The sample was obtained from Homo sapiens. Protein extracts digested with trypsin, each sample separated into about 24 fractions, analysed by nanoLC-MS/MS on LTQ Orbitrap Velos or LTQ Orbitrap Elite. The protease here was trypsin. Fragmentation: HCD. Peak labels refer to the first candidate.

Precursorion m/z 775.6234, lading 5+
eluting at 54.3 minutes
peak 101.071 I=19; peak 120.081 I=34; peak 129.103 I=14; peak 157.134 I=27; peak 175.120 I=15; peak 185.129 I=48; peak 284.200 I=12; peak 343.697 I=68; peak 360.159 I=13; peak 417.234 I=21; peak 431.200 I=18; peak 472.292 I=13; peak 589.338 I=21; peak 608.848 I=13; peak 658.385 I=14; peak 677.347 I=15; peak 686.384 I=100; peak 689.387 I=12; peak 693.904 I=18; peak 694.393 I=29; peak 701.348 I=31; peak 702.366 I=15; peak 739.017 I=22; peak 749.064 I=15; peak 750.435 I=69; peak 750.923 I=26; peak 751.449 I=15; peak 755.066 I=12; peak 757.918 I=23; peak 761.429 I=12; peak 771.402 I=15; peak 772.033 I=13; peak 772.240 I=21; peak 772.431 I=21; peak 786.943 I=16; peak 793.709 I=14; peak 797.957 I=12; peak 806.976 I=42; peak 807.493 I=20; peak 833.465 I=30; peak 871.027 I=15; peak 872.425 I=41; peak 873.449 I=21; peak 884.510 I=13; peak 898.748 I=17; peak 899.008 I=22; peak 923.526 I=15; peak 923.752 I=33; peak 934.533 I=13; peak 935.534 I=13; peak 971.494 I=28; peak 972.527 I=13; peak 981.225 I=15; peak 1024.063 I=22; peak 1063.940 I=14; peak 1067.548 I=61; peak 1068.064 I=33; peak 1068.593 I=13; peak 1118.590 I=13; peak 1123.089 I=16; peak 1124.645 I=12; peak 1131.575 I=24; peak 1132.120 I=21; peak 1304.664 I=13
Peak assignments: 686.384 is y6, 750.435 is b14++, 343.697 is y6++, 1067.548 is y19++, 185.129 is b2, 806.976 is b15++, 120.081 is imm F, 833.465 is y7, 157.134 is a2, 1131.575 is y20++, 417.234 is y7++, 772.240 is p-H2O^5 isotope, 589.338 is y5, 101.071 is imm Q, 693.904 is b13++, 175.120 is y1, 934.533 is b18-NH3++, 772.033 is p-H2O^5, 284.200 is b3, 797.957 is b15-H2O++
Ranked matches:
1. ALVGKDLLGRFTDLIQSGSFQLHLDSKTFPAETIR (90%)
Modified residues: none; Precursor error: +0.5 ppm; Share of listed intensity explained: 45%; Backbone bonds with an ion: 10 of 34; Protein: Thyroglobulin (TG, P01266)